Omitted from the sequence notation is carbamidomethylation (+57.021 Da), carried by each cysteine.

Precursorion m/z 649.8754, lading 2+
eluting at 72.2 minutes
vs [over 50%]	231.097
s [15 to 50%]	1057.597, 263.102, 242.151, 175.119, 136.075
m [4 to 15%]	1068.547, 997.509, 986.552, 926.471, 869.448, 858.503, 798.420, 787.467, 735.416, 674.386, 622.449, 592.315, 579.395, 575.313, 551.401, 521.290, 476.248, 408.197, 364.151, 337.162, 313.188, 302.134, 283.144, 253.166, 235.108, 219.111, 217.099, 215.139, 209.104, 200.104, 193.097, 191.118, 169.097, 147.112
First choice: IQAQALVVVSDR - 99%
Formula: C56H99N17O18
Calculated mass: 1297.7354 Da
From protein: Transcriptional regulator, Xre/Cro/CI family (Rmet_4110, Q1LFU9)
Taxon: Cupriavidus metallidurans
Observed mass: 1297.736 Da
Order taken from the database: I1-Q2, V9-D11
Explained peaks: y10 1057.60, b2 242.15, y1 175.12, y8 858.50, y9 986.55, y7 787.47, y6 674.39, y5 575.31, y4 476.25, internal VSD 302.13, b3 313.19

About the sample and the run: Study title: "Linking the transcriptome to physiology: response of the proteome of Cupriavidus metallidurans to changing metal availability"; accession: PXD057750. Source species: Cupriavidus metallidurans CH34. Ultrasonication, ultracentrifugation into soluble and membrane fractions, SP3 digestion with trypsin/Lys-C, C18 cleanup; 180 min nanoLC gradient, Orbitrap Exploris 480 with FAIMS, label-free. Sample details: medium: Tris-buffered mineral salt medium with sodium gluconate. The protease used was trypsin. Spectra were recorded on Orbitrap Exploris 480 using HCD fragmentation.